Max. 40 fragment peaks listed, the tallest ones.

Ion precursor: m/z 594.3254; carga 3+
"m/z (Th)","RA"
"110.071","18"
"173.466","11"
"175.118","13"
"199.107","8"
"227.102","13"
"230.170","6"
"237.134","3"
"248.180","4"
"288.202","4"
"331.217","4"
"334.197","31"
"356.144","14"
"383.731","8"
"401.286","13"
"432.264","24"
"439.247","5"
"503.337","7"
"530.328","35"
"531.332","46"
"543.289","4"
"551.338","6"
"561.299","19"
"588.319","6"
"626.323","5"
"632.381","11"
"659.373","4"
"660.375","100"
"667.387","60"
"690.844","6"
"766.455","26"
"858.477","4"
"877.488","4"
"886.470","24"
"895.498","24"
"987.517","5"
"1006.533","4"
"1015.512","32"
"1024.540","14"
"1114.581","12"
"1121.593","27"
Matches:
- [TMT6plex]-TTVEPEEVHELIR [99%]
Modified residues: a TMT 6/10/11-plex tag on the N-terminus | Theoretical neutral mass: 1779.9570 Da | Precursor mass error: -1.5 ppm | Matched intensity: 96% | Source protein: Meiotically up-regulated protein Msb1/Mug8 domain-containing protein (CTHT_0057410, G0SCJ0) | Residues: 40-52 | Organism: Chaetomium thermophilum | Observed mass: 1779.954 Da | Order taken from the database: none
Peak labels: 175.118 is y1+; 288.202 is y2+; 401.286 is y3+; 530.328 is y4+; 667.387 is y5+; 334.197 is y5++; 766.455 is y6+; 383.731 is y6++; 895.498 is y7+; 1024.540 is y8+; 1121.593 is y9+; 561.299 is y9++; 331.217 is b1+; 432.264 is b2+; 531.332 is b3+; 660.375 is b4+; 886.470 is b6+; 1015.512 is b7+; 1114.581 is b8+; 626.323 is b9++; 690.844 is b10++; 877.488 is y7-H2O+; 439.247 is y7-H2O++; 1006.533 is y8-H2O+; 503.337 is a3+; 632.381 is a4+; 858.477 is a6+; 987.517 is a7+; 588.319 is parent-H2O+++; 199.107 is internal EP-CO; 227.102 is internal EP; 237.134 is internal VH; 356.144 is internal EPE; 110.071 is H immonium; 230.170 is cleaved tag

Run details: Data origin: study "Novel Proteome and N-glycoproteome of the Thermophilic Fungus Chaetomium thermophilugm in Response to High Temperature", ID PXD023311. Sample: Thermochaetoides thermophila. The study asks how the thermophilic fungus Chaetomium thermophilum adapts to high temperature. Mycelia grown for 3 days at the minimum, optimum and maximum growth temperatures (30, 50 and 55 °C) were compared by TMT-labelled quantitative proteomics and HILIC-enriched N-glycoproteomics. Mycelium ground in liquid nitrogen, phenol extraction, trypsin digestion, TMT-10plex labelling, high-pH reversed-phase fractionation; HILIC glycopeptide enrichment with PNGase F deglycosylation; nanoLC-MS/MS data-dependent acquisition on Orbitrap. The sample: strain: CGMCC 3.17990; material: mycelium; medium: CCM medium; time: 3 days growth; temperature: 30, 50 and 55 °C mixed in one TMT set; fraction: 4. Protease used: trypsin. Measured on Q Exactive Plus (HCD).